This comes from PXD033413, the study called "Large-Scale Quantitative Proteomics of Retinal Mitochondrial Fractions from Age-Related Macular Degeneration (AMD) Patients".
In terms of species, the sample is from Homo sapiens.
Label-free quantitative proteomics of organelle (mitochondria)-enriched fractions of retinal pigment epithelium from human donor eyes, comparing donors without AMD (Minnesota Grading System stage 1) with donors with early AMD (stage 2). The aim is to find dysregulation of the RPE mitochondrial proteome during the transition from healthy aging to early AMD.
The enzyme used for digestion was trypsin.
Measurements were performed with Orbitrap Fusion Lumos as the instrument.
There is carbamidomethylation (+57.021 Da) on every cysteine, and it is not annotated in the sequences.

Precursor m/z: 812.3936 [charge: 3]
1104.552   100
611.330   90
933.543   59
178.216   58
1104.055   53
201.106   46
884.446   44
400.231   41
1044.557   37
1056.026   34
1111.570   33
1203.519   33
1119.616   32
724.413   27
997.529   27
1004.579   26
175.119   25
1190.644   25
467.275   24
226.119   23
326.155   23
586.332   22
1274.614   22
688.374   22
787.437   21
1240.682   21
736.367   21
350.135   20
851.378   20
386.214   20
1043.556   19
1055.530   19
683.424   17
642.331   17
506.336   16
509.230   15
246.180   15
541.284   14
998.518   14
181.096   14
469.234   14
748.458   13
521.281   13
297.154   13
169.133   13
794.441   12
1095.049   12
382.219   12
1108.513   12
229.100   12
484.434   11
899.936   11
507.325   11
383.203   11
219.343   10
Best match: MPPPQAFTCNTADAPSKDIFVK
Confidence: good
PTMs: only the fixed ones
Formula: C108H167N27O33S2
Matched intensity: 38%
From protein: Mitochondrial Rho GTPase 1 (RHOT1, Q8IXI2)
Protein positions: 551-572
Species: Homo sapiens
Order not shown by the fragments: M1-P2, P4-T11, P15-D18, I19-F20, V21-K22
Peaks accounted for: 201.106: a2 | 229.100: b2 | 246.180: y2 | 297.154: internal-PQA | 326.155: b3 | 467.275: y8^2 | 506.336: y4 | 736.367: y20^3 | 933.543: y8 | 1004.579: y9 | 1055.530: y19^2 | 1056.026: y19^2 iso1 | 1095.049: y20-H2O^2 | 1104.055: y20^2 | 1104.552: y20^2 iso1 | 1119.616: y10 | 1190.644: y11
Probably mixed in: AAIHQILTENTPVSEQLSVPQR, charge 3, m/z 811.10; its peaks: 175.119: y1 | 400.231: y3 | 521.281: b5 | 586.332: y5 | 1043.556: y9